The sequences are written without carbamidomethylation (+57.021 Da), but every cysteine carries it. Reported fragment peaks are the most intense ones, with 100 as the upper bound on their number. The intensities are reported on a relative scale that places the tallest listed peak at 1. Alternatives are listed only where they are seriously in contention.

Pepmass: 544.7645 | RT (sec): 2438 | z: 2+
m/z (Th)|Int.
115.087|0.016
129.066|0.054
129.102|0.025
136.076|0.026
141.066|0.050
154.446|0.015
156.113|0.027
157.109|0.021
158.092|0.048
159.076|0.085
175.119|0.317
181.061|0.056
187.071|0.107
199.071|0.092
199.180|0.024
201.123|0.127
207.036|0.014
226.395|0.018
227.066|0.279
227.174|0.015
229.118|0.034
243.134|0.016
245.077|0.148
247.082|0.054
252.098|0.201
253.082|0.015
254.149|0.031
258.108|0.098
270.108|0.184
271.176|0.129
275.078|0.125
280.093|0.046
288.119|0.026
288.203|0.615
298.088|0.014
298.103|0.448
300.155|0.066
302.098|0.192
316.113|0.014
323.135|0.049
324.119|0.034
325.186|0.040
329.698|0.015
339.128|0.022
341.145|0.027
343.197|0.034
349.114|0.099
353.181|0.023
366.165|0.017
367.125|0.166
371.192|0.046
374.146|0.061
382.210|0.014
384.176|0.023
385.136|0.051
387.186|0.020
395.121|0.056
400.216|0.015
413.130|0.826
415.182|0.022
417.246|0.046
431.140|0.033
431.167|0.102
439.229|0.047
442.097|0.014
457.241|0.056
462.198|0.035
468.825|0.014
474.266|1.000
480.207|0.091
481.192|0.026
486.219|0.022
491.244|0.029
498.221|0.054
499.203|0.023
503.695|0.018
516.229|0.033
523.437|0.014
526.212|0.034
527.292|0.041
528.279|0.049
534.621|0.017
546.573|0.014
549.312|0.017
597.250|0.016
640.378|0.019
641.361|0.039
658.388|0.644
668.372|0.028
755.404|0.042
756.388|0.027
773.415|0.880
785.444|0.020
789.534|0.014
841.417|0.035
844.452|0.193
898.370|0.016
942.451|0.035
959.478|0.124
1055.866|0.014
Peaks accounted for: 175.119 -> y1 +R | 288.203 -> y2 +L | 417.246 -> y3 +E | 474.266 -> y4 +G | 658.388 -> y6 +LA | 329.698 -> y6^2 | 773.415 -> y7 +D | 844.452 -> y8 +A | 959.478 -> y9 +N(+0.98) | 245.077 -> b2 +EN(+0.98) | 316.113 -> b3 +A | 431.140 -> b4 +D | 157.109 -> y1-H2O | 158.092 -> y1-NH3 | 271.176 -> y2-NH3 | 400.216 -> y3-NH3 | 457.241 -> y4-NH3 | 527.292 -> y5-H2O | 528.279 -> y5-NH3 | 640.378 -> y6-H2O | 641.361 -> y6-NH3 | 755.404 -> y7-H2O | 756.388 -> y7-NH3 | 942.451 -> y9-NH3 | 227.066 -> b2-H2O | 298.103 -> b3-H2O | 413.130 -> b4-H2O | 526.212 -> b5-H2O | 597.250 -> b6-H2O | 288.119 -> a3 | 129.066 -> int(AG) | 159.076 -> int(N(+0.98)A-CO) | 187.071 -> int(N(+0.98)A) | 201.123 -> int(DL-CO) | 229.118 -> int(DL) | 243.134 -> int(EL) | 258.108 -> int(AGE) | 300.155 -> int(ADL) | 302.098 -> int(N(+0.98)AD) | 371.192 -> int(ADLA) | 415.182 -> int(N(+0.98)ADL)
Proposed sequence: EN(+0.98)ADLAGELR (confidence 0.99)
Monoisotopic mass: 1087.5146 Da
Precursor mass error: -0.1 ppm
Backbone bonds with an ion: 8 of 9
Species: Homo sapiens
Residues the ladder does not order: L5-A6

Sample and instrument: The origin of the sample is Homo sapiens. Sample details: clinical group: histologically normal; time: adult; material: colon; extract: basic reversed-phase peptide fractionation; method: basic reversed-phase fractionation, LTQ Orbitrap Elite; fraction: 12. Protein digestion was performed with trypsin. The spectra were recorded with HCD fragmentation.